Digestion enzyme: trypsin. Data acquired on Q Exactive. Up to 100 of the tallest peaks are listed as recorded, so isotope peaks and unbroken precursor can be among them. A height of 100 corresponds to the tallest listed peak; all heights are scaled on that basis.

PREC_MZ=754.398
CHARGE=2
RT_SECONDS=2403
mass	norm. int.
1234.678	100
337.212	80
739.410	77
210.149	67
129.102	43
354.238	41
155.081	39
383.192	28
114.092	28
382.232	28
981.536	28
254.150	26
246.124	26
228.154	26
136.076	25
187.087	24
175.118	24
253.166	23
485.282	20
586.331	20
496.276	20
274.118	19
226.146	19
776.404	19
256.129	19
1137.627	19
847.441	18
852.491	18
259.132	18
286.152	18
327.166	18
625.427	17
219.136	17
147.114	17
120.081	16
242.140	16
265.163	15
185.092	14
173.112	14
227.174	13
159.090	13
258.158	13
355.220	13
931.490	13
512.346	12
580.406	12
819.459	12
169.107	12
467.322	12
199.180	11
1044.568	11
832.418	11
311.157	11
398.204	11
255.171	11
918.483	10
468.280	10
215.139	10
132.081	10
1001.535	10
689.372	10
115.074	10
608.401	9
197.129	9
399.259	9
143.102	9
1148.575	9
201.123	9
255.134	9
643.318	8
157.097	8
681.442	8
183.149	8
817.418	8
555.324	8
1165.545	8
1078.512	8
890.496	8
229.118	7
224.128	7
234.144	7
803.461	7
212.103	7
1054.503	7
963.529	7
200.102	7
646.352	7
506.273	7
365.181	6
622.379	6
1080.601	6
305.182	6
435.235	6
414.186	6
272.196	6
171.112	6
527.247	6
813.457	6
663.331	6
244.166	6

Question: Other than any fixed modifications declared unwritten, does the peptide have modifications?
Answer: No modification to report.

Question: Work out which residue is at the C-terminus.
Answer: Lysine, K.

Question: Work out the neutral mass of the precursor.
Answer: First m/z − 1.00728, then × 2: 1506.781 Da.

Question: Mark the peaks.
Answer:
147.114  y1 +K
234.144  y2 +S
305.182  y3 +A
555.324  y5 +HL
739.410  y7 +PS
852.491  y8 +L
981.536  y9 +E
1080.601  y10 +V
1137.627  y11 +G
1234.678  y12 +P
274.118  b2 +SW
129.102  y1-H2O
963.529  y9-H2O
246.124  a2
254.150  internal PGV
383.192  internal PGVE
435.235  internal LPSH
496.276  internal PGVEL
506.273  internal PSHLA
159.090  imm. W

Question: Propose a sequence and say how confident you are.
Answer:
* SWPGVELPSHLASK (0.99)

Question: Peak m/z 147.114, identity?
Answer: It is y1 at m/z 147.114: the last residue (K), charge 1+.

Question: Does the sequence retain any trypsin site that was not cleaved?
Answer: Missed cleavages: none.

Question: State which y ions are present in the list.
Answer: y1, y2, y3, y5, y7, y8, y9, y10, y11 and y12.